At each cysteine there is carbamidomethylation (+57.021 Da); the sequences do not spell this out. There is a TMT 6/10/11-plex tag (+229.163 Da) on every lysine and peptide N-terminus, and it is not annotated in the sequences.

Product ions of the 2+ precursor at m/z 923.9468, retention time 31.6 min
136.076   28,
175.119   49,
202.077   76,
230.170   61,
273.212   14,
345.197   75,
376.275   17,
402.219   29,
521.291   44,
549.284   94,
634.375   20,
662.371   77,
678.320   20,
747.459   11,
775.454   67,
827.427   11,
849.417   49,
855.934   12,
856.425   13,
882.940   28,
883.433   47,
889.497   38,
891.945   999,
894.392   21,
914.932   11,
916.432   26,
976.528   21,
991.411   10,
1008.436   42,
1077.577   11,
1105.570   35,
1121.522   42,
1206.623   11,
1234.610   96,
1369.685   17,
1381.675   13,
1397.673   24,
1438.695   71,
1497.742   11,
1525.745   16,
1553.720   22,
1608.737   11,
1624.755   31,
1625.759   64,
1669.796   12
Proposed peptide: not identified
Precursor neutral mass: 1845.879 Da

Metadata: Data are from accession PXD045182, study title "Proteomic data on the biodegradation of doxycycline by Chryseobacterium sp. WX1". organism=Chryseobacterium sp. P567. Sample details: strain: WX1; material: cells; time: 24 h; medium: doxycycline degradation medium. Proteins were cut into peptides with trypsin. Instrument and fragmentation method: Orbitrap Exploris 480, HCD.